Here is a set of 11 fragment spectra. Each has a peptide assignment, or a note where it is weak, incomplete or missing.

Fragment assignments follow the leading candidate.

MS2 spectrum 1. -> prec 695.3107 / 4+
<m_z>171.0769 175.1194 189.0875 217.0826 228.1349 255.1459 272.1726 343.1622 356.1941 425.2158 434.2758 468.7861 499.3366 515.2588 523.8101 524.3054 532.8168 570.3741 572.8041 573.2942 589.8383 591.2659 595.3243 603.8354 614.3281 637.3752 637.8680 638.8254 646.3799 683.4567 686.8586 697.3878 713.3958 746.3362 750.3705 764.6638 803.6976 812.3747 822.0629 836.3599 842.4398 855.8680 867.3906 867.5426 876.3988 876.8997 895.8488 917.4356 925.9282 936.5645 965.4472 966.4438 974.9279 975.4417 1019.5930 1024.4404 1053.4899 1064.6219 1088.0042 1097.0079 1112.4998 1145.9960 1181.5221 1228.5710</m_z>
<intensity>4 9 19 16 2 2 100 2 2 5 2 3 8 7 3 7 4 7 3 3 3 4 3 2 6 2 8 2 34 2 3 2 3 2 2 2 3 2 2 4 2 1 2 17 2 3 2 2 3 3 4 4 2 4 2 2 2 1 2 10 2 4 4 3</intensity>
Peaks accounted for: no assignments
Candidate: not identified
Measured neutral mass: 2777.214 Da

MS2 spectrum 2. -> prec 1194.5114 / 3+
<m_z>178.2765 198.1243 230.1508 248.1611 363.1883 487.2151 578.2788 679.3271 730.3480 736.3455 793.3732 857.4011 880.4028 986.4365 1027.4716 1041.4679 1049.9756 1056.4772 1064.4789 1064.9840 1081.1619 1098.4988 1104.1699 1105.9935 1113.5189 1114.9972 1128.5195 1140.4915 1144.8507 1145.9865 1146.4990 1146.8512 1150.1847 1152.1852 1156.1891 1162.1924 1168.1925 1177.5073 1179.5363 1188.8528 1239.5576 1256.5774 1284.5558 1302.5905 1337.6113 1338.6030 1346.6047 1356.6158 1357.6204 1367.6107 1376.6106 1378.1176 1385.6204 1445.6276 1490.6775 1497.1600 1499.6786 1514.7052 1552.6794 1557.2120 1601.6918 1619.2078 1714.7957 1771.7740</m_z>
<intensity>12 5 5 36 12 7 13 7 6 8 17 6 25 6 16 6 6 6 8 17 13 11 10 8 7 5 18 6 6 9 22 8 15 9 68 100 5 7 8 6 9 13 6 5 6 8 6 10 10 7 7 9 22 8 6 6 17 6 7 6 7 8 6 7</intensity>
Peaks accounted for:
y2 +TK 248.16
y3 +D 363.19
y5 +SQ 578.28
y6 +T 679.33
y7 +G 736.35
y8 +G 793.37
y9 +S 880.40
y10 +F 1027.47
y11 +T 1128.52
y12 +Q 1256.58
y13 +E 1385.62
y16++ +EAK 857.40
y20++ 1064.48
y2-H2O 230.15
y12-NH3 1239.56
y13-H2O 1367.61
y23-NH3++ 1177.51
y29-NH3++ 1490.68
b5-H3PO4 487.22
b7-H3PO4 730.35
b14-H3PO4 1356.62
b21-H3PO4++ 1049.98
b25-H3PO4++ 1302.59
b30-H3PO4++ 1497.16
y20++ isotope 1064.98
b14-H3PO4 isotope 1357.62
Candidate: S(ph)SSKDSRPSQAAGDNQGDEAKEQTFSGGTSQDTK 0.25; or SS(ph)SKDSRPSQAAGDNQGDEAKEQTFSGGTSQDTK 0.25; or SSS(ph)KDSRPSQAAGDNQGDEAKEQTFSGGTSQDTK 0.25; or SSSKDS(ph)RPSQAAGDNQGDEAKEQTFSGGTSQDTK 0.20
The doubt is over which residue is modified.
Measured neutral mass: 3580.512 Da

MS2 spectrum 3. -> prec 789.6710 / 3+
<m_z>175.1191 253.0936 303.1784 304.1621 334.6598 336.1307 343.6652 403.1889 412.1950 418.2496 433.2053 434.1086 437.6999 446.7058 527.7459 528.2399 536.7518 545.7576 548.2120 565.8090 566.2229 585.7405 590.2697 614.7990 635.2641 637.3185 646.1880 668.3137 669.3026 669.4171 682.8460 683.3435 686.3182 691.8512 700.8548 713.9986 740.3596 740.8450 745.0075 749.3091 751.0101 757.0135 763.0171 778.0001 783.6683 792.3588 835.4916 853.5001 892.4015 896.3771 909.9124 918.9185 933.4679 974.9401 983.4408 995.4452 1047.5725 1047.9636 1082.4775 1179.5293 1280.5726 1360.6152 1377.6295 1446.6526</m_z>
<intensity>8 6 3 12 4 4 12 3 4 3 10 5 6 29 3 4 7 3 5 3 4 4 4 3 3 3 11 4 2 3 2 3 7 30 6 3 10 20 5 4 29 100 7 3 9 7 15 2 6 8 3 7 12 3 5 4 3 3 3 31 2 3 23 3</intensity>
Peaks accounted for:
y1 +R 175.12
y2 +E 304.16
y3 +E 433.21
y5 +SD 635.26
y6 +N 749.31
y7 +F 896.38
y8 +V 995.45
y9 +S 1082.48
y10 +P 1179.53
y10++ 590.27
y11 +T 1280.57
y12 +P 1377.63
b5 686.32
b5++ 343.67
b6++ +H 412.20
y12-NH3 1360.62
y13-H3PO4 1446.65
y14-H3PO4++ 792.36
b5-H2O 668.31
b5-NH3 669.30
b5-H2O++ 334.66
b6-H2O++ 403.19
b7-H3PO4 892.40
b7-H3PO4++ 446.71
b9-H3PO4++ 545.76
b9-H2O++ 585.74
b16-H3PO4++ 918.92
b17-H3PO4++ 983.44
b18-H3PO4++ 1047.96
p-H3PO4+++ 757.01
p-H2O+++ 783.67
internal-DH 253.09
Candidate: ERERDHS(ph)PTPSVFNSDEER 0.99
Backbone bonds with an ion: 13 of 18
Measured neutral mass: 2365.991 Da

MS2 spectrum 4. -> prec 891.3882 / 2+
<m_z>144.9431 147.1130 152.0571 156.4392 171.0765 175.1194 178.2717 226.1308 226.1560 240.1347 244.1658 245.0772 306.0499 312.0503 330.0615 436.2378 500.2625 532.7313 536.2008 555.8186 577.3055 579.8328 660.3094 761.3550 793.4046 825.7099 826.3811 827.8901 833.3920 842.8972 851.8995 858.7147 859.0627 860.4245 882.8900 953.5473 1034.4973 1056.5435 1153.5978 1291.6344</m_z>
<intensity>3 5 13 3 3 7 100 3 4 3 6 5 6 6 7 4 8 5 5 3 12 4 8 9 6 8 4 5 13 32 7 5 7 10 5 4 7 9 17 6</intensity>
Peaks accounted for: no assignments
Candidate: unidentified
Measured neutral mass: 1780.762 Da

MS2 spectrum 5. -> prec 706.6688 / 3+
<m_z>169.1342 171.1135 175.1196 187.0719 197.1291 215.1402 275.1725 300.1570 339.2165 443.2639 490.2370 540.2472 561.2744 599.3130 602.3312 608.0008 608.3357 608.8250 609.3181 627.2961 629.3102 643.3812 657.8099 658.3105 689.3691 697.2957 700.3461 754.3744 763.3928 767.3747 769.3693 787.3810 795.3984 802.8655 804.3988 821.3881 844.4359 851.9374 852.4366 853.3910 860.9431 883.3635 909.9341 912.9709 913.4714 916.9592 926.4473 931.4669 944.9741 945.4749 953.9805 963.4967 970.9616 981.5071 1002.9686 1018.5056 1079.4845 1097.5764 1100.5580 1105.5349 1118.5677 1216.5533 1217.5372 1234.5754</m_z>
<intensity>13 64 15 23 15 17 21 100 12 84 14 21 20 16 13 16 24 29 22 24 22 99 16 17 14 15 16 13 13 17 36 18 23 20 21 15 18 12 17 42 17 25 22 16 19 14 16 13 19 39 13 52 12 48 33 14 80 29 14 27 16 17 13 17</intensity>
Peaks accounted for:
y3 +GAK 275.17
y5 +PA 443.26
y7 +SS(ph) 697.30
y9 +AD 883.36
y11 +PV 1079.48
y11++ 540.25
y12 +H 1216.55
y15++ +M(ox)QL 802.87
y16++ +T 853.39
y17++ +L 909.93
y19++ +GE 1002.97
b2 +LG 171.11
b3 +E 300.16
y7-H3PO4 599.31
y11-H3PO4 981.51
y16-H3PO4++ 804.40
y16-CH4SO++ 821.39
y17-H3PO4++ 860.94
y19-H3PO4++ 953.98
y19-CH4SO++ 970.96
b10-H2O 1118.57
b11-H2O++ 609.32
internal-PV-CO 169.13
internal-GE 187.07
internal-PV 197.13
internal-LT 215.14
internal-LTM(ox)Q 490.24
y12 isotope 1217.54
Candidate: LGELTM(ox)QLHPVADSS(ph)PAGAK 0.60; or LGELTM(ox)QLHPVADS(ph)SPAGAK 0.40
The doubt is over which residue is modified.
Measured neutral mass: 2116.985 Da

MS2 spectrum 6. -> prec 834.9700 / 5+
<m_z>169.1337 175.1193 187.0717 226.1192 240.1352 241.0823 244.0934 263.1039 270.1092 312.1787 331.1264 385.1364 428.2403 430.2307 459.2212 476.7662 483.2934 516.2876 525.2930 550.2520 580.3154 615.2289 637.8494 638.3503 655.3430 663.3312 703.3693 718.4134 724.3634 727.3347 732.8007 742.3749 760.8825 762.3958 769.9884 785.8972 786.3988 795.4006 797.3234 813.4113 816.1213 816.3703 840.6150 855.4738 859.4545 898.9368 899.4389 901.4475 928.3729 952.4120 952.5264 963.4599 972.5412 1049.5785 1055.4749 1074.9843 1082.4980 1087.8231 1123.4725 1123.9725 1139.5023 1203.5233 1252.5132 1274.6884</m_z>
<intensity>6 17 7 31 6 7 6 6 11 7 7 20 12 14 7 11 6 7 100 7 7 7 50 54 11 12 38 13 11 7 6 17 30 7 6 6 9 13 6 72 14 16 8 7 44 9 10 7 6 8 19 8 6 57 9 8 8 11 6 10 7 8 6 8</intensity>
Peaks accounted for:
y1 +R 175.12
y2 +H 312.18
y6 718.41
y7 +H 855.47
y7++ 428.24
y8 +P 952.53
y8++ 476.77
y9 +P 1049.58
y9++ 525.29
y11 +PQ 1274.69
y11++ 637.85
y12++ +M 703.37
y13++ +D 760.88
y15++ +EF 898.94
y16++ +E 963.46
b4 331.13
b5 +K 459.22
b7 +PV 655.34
b8 +S 742.37
b9 +A 813.41
b22++ 1123.47
b24++ +EE 1252.51
b8-H2O 724.36
b9-H2O 795.40
b24-H3PO4++ 1203.52
internal-GE 187.07
internal-PQ 226.12
internal-FD 263.10
internal-PGD 270.11
internal-PGDD 385.14
internal-PGDDTE 615.23
y11++ isotope 638.35
y15++ isotope 899.44
b22++ isotope 1123.97
Candidate: GSGEKPVSAPGDDTESLHS(ph)QGEEEFDMPQPPHGHVLHR 0.40; or GSGEKPVSAPGDDTES(ph)LHSQGEEEFDMPQPPHGHVLHR 0.35; or GSGEKPVSAPGDDT(ph)ESLHSQGEEEFDMPQPPHGHVLHR 0.25
The doubt is over which residue is modified.
Measured neutral mass: 4169.814 Da

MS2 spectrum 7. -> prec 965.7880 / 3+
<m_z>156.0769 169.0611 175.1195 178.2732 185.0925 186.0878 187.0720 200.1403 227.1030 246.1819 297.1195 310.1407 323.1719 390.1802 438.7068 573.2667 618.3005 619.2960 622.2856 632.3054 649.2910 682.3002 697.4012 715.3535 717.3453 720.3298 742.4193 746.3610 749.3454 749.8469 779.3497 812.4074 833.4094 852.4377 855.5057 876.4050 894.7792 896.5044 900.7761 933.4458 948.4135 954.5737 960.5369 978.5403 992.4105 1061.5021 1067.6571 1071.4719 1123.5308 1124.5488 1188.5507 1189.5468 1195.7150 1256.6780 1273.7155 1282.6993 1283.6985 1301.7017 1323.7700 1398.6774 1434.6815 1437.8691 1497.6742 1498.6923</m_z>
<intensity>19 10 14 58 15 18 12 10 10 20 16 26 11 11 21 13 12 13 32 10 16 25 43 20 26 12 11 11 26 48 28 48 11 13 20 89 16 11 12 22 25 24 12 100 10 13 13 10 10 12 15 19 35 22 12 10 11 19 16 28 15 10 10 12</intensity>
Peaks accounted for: no assignments
Candidate: not identified
Measured neutral mass: 2894.342 Da

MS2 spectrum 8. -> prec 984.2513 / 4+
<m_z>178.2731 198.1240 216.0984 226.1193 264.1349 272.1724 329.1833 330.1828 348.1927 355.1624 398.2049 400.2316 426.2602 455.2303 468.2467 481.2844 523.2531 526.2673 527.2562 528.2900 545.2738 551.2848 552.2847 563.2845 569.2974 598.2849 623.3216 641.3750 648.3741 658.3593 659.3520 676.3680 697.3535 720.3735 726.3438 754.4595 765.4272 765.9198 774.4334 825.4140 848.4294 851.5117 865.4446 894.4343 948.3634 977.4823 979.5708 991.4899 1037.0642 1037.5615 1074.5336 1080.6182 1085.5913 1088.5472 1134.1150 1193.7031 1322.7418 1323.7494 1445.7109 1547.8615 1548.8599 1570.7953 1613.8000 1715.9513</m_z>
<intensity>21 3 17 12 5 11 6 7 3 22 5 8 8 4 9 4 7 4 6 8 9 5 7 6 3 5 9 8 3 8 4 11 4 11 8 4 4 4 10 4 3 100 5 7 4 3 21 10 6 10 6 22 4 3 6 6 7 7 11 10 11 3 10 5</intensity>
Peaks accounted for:
y2 +PR 272.17
y3 +Q 400.23
y4 +Q 528.29
y5 +L 641.38
y6 +L 754.46
y7 +P 851.51
y7++ 426.26
y8 +Q 979.57
y9 +T 1080.62
y10 +L 1193.70
y11 +E 1322.74
y13 +PQ 1547.86
y13++ 774.43
y15 +PA 1715.95
y18++ +PPY 1037.06
y19++ +P 1085.59
y20++ +P 1134.12
b2 +SQ 216.10
b3 +L 329.18
b5 +SF 563.28
b6 +L 676.37
y13-H2O++ 765.43
y13-NH3++ 765.92
b4-H2O 398.20
b5-H2O 545.27
b6-H2O 658.36
a6 648.37
internal-PQ-CO 198.12
internal-PQ 226.12
internal-LSF-H2O 330.18
internal-LSF 348.19
internal-PQE 355.16
internal-PPPY 455.23
internal-PQEL 468.25
internal-PAPQE 523.25
internal-PPYPA 526.27
internal-PPPPY 552.28
internal-PQELT 569.30
internal-PTEAQA 598.28
internal-PPPYPA 623.32
internal-PQELTQ 697.35
b6-H2O isotope 659.35
y18++ isotope 1037.56
y11 isotope 1323.75
y13 isotope 1548.86
Candidate: SQLSFLPTEAQAQVS(ph)PPPPYPAPQELTQPLLQQPR 0.98
Backbone bonds with an ion: 19 of 34
Measured neutral mass: 3932.976 Da

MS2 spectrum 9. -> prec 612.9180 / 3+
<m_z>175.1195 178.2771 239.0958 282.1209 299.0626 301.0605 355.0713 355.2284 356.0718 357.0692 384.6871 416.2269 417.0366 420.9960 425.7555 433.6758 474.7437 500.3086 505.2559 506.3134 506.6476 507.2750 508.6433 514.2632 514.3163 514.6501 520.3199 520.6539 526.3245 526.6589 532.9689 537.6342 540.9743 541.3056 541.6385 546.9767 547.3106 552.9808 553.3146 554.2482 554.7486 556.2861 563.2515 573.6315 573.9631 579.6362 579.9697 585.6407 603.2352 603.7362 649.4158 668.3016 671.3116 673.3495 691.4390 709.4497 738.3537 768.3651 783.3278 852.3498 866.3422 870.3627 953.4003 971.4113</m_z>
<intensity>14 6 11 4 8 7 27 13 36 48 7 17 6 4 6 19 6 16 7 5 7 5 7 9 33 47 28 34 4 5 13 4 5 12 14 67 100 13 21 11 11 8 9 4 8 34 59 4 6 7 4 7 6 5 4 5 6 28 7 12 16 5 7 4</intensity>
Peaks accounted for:
y1 +R 175.12
y4 +PGS 416.23
y8 866.34
y8++ 433.68
b3 +HGS 282.12
b7 668.30
b8 +D 783.33
b9 +S 870.36
b10 +T 971.41
y6-H3PO4 556.29
y7-H3PO4 671.31
y8-H3PO4 768.37
y8-H3PO4++ 384.69
b9-H2O 852.35
b10-H2O 953.40
Candidate: HGSLSADDSTPDAS(ph)PGSR 0.99
Backbone bonds with an ion: 7 of 17
Measured neutral mass: 1835.732 Da

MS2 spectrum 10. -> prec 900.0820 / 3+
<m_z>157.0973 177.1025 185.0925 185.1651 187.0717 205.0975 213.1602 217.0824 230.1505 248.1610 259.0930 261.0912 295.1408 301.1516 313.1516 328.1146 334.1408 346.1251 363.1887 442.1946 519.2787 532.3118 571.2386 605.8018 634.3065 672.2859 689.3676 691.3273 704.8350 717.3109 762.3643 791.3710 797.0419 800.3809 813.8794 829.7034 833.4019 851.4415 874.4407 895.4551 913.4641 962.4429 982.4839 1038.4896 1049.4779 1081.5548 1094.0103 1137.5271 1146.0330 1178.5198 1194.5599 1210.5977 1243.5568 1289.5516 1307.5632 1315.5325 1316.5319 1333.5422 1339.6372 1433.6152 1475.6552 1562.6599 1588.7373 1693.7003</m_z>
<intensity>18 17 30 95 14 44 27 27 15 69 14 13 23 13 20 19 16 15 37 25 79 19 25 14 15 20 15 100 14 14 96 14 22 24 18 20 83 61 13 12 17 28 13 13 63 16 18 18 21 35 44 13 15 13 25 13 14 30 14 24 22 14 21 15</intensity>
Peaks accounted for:
y2 +TK 248.16
y3 +D 363.19
y5 +GV 519.28
y6 +D 634.31
y7 +G 691.33
y8 +A 762.36
y9 +A 833.40
y10 +E 962.44
y11 +S 1049.48
y12 +E 1178.52
y13 +E 1307.56
y23++ 1243.56
b2 +LV 213.16
y2-H2O 230.15
y13-H2O 1289.55
y15-H3PO4 1475.66
y16-H3PO4 1588.74
y20-H3PO4++ 1038.49
y22-H3PO4++ 1146.03
y23-H3PO4++ 1194.56
a2 185.17
internal-GV 157.10
internal-PS 185.09
internal-ES 217.08
internal-EE 259.09
internal-PSQ-H2O 295.14
internal-PSQ 313.15
internal-EES-H2O 328.11
internal-EES 346.13
internal-PSQE 442.19
internal-PSQEE 571.24
internal-PSQEET 672.29
Candidate: LVPSQEETKLS(ph)VEESEAAGDGVDTK 0.90; or LVPSQEET(ph)KLSVEESEAAGDGVDTK 0.05
The doubt is over which residue is modified.
Backbone bonds with an ion: 12 of 24
Measured neutral mass: 2697.224 Da

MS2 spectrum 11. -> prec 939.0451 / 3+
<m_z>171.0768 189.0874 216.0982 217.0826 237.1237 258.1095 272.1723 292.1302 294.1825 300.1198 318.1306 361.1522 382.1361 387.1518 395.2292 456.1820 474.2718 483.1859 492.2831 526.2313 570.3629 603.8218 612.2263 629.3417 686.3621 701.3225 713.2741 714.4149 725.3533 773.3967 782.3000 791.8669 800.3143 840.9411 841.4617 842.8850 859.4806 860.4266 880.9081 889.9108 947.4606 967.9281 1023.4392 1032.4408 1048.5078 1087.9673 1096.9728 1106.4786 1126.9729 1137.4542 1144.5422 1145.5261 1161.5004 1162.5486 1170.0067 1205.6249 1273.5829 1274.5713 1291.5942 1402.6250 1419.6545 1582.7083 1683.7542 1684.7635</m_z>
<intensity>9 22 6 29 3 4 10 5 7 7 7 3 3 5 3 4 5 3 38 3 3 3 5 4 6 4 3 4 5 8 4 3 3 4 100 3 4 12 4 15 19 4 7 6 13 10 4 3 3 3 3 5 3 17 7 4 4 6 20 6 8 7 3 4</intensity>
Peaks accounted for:
y2 +FK 294.18
y3 +T 395.23
y4 +P 492.28
y5 +H 629.34
y6 +G 686.36
y7 +S 773.40
y8 +S 860.43
y9 +S 947.46
y10 +T 1048.51
y11 +N 1162.55
y12 +E 1291.59
y13 +Q 1419.65
y14 +Y 1582.71
y14++ 791.87
y15 +T 1683.75
b2 +SE 217.08
b3 +T 318.13
y4-H2O 474.27
y11-H2O 1144.54
y11-NH3 1145.53
y12-H2O 1273.58
y12-NH3 1274.57
y13-NH3 1402.63
y13-H2O++ 701.32
y20-H3PO4++ 1106.48
b3-H2O 300.12
b4-H2O 387.15
a2 189.09
internal-NT 216.10
internal-QE 258.11
internal-YQ 292.13
y15 isotope 1684.76
Candidate: SETSTS(ph)DNTETYQENTSSSGHPTFK 0.65; or SETSTSDNT(ph)ETYQENTSSSGHPTFK 0.20; or SETS(ph)TSDNTETYQENTSSSGHPTFK 0.05
The doubt is over which residue is modified.
Measured neutral mass: 2814.113 Da

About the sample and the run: The study covers Saccharomyces cerevisiae and Homo sapiens. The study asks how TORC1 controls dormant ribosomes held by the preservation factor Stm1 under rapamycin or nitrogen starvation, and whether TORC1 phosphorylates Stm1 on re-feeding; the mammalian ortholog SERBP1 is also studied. The instrument used was Orbitrap Fusion Lumos.